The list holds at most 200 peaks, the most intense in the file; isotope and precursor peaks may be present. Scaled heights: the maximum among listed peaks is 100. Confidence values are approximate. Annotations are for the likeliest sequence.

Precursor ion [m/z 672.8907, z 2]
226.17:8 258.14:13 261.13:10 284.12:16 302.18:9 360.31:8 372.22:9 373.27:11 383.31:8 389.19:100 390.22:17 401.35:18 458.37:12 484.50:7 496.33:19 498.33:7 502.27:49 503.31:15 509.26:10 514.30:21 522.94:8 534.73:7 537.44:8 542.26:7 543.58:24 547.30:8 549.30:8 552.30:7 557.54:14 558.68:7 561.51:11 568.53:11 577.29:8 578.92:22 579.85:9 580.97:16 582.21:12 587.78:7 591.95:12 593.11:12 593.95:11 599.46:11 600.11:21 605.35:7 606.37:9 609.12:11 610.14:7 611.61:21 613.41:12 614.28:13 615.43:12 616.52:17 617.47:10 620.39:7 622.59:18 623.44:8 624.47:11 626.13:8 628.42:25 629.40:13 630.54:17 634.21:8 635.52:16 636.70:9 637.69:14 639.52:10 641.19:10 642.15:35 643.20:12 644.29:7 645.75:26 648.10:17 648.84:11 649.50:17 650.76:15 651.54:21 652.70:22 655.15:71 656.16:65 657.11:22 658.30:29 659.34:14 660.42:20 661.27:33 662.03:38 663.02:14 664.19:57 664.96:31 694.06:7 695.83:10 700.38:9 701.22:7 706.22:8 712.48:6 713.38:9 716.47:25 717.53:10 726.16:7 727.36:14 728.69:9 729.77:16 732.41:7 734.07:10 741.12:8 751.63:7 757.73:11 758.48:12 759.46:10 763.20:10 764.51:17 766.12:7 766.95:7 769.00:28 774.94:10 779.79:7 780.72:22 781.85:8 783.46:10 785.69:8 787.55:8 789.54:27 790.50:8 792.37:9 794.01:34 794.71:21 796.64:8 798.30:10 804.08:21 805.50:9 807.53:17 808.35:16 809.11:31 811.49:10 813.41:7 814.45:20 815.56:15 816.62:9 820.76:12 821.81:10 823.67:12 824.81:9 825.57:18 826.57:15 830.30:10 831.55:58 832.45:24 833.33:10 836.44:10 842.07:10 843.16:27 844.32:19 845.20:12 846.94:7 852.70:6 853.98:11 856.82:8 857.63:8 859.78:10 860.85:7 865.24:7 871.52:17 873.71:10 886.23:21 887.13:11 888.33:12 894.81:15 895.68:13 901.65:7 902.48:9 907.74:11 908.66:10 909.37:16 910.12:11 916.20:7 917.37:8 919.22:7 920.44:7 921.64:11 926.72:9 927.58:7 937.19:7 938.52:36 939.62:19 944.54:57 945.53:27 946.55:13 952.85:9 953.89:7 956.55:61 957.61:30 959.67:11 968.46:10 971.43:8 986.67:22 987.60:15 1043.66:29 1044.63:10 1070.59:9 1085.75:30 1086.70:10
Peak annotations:
284.12 → b3-H2O
302.18 → b3
373.27 → a4
383.31 → b4-H2O
389.19 → y3
390.22 → y3 iso1
496.33 → b5-H2O
502.27 → y4
503.31 → y4 iso1
514.30 → b5
664.19 → precursor-H2O++
716.47 → y6
717.53 → y6 iso1
813.41 → y7-H2O
831.55 → y7
832.45 → y7 iso1
938.52 → b9-H2O
939.62 → b9-H2O iso1
944.54 → y8
945.53 → y8 iso1
956.55 → b9
957.61 → b9 iso1
1043.66 → y9
1044.63 → y9 iso1
1070.59 → b10
Interpretation: TSIVIDTILNQK - 0.99
PTMs: none | Formula: C59H105N15O20 | Calculated mass: 1343.7660 Da | Mass error: +0.6 ppm | Cleavages seen: 7 of 11 | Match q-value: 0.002 | Organism: Clostridioides difficile | Residues whose order the peaks leave open: T1-I3, T7-I8, Q11-K12

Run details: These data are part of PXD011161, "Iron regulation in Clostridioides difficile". Species: Clostridioides difficile 050-P50-2011. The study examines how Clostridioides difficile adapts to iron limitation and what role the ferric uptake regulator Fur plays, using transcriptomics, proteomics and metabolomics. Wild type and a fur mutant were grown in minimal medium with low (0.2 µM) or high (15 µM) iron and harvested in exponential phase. Sample details: material: cells (cytoplasmic proteome); genotype: wild type; treatment: low iron; dose: 0.2 µM iron; time: exponential growth phase; medium: Clostridium difficile minimal medium (CDMM). Digestion protease: trypsin. The measurements used LTQ Orbitrap Elite as the mass spectrometer and CID for fragmentation. Low-resolution MS/MS; allow 0.5 m/z on fragment masses.